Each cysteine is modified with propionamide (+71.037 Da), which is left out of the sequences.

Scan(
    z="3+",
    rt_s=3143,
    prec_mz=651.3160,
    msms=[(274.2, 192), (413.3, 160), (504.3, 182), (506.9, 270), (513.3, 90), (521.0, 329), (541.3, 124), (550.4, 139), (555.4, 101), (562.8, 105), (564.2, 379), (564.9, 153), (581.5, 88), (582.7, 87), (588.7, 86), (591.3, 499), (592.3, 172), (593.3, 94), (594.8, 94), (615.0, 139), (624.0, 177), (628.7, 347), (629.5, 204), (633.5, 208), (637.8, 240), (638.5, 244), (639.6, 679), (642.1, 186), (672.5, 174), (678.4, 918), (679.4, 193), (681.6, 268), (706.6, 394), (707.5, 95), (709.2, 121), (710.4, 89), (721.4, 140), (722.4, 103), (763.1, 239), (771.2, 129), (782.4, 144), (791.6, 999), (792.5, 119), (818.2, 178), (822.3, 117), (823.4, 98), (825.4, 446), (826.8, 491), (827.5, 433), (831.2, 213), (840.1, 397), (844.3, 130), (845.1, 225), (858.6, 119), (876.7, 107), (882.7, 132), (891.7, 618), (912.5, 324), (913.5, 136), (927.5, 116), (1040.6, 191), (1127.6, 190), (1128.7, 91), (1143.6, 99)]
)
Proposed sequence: GLEAGIDRDLSFSSDDVR (99%)
Calculated mass: 1950.9283 Da; Matched intensity: 58%; Bonds covered: 12 of 17; Residues the ladder does not order: G1-L2, D7-D9, V17-R18
Assigned peaks: 274.2 [y2+], 504.3 [y4+], 591.3 [y5+], 678.4 [y6+], 825.4 [y7+], 413.3 [y7++], 912.5 [y8+], 513.3 [y9++], 706.6 [y12++], 763.1 [y13++], 791.6 [y14++], 826.8 [y15++], 891.7 [y16++], 541.3 [b6+], 927.5 [b9+], 1040.6 [b10+], 521.0 [b10++], 1127.6 [b11+], 564.2 [b11++], 681.6 [b13++], 840.1 [b16++], 555.4 [b11-H2O++], 672.5 [b13-H2O++], 782.4 [b15++ or y14-H2O++], 592.3 [y5+ M+1], 679.4 [y6+ M+1], 913.5 [y8+ M+1], 1128.7 [b11+ M+1]

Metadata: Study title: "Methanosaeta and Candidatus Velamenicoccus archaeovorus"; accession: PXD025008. Sample details: run type: fraction series; organism: Methanosaeta and Candidatus Velamenicoccus archaeovorus (enrichment culture); material: cells; medium: methanogenic medium with limonene as carbon source; extract: 10 000 S pellet (10kS cells); fraction: gel slice 04. Digestion enzyme: trypsin. Which instrument and fragmentation? LTQ Orbitrap Velos and CID. Fragment tolerance: 0.5 m/z.